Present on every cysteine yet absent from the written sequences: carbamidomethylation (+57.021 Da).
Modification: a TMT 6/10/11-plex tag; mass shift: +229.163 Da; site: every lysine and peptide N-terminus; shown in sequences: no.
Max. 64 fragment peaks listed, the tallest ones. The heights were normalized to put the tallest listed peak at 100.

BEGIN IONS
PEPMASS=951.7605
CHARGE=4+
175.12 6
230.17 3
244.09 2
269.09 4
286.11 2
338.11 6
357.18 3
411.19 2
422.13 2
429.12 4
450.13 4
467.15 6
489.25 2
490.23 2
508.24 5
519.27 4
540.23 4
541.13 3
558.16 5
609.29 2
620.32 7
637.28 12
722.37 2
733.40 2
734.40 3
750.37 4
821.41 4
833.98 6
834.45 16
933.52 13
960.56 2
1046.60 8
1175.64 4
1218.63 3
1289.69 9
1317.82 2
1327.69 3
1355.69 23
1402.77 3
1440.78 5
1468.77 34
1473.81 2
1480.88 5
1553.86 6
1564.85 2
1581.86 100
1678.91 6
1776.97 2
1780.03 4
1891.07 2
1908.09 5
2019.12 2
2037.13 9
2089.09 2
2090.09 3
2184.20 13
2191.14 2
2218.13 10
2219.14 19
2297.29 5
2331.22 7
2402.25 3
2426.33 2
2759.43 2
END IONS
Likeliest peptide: SGN(deam)TFRPEVHLLPPPSEELALNELVTLTCLAR (0.95)
Elemental formula: C166[13C]4H276N43[15N]O52S | Calculated mass: 3803.0131 Da | Intensity explained: 74% | Bonds covered: 19 of 31 | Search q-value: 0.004 | Order not fixed by the main ion series: S1-N3, T4-V9, P14-E17, C29-A31
Fragment assignments: 175.12: y1+; 519.27: y4+; 620.32: y5+; 733.40: y6+; 834.45: y7+; 933.52: y8+; 1046.60: y9+; 1175.64: y10+; 1289.69: y11+; 1402.77: y12+; 1473.81: y13+; 489.25: b3+; 1218.63: b9+; 1355.69: b10+; 1468.77: b11+; 1581.86: b12+; 1678.91: b13+; 2089.09: b17+; 2218.13: b18+; 2331.22: b19+; 2402.25: b20+; 1327.69: a10+; 1440.78: a11+; 1553.86: a12+; 244.09: internal NE; 357.18: internal LNE; 411.19: internal PPSE; 508.24: internal PPPSE; 540.23: internal PPSEE; 637.28: internal PPPSEE; 230.17: whole tag; 2090.09: b17+ isotope; 2219.14: b18+ isotope

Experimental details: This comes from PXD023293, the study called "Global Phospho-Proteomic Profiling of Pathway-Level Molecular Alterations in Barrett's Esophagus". The sample was sourced from Homo sapiens. The proteins were cleaved with trypsin. Instrument for these spectra: Q Exactive HF-X. Where isotope peaks gave a fragment's charge, it was converted to its singly charged m/z.